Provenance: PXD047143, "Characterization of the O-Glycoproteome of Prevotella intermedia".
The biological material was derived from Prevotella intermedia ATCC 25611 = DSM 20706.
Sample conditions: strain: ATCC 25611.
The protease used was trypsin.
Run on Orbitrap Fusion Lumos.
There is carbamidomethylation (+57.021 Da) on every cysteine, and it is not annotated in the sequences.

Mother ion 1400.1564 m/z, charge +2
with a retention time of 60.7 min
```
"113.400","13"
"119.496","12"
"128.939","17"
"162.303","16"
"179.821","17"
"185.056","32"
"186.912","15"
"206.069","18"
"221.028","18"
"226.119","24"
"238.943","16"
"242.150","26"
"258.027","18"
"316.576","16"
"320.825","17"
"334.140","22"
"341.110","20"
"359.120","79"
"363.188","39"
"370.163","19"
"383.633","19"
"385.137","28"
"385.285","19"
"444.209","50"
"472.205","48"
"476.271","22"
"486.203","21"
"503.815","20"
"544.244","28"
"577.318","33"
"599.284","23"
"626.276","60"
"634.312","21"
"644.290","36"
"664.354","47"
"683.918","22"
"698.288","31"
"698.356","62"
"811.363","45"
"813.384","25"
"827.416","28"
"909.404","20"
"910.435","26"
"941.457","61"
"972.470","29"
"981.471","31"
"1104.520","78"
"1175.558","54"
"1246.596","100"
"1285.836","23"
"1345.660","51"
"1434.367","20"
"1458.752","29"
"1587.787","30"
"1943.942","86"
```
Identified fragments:
226.119 → int PGA
242.150 → int AGI
341.110 → b4-H2O
359.120 → b4
363.188 → y3
444.209 → a5
472.205 → b5
476.271 → y4
486.203 → int PGAME
577.318 → y5
599.284 → int PGAMEL
626.276 → b7-H2O
644.290 → b7
664.354 → y6
827.416 → y7
941.457 → y8
972.470 → y18 2+
1104.520 → y9
1175.558 → y10
1246.596 → y11
1345.660 → y12
1458.752 → y13
1587.787 → y14
1943.942 → y18
Candidates:
1) N(+0.98)DAGIATPDPGAMELVAAYNYSTLTDK [0.95]
Elemental formula: C121H187N29O45S
Mass error: +0.9 ppm
Bond coverage: 16 of 26
Neutral mass: 2798.298 Da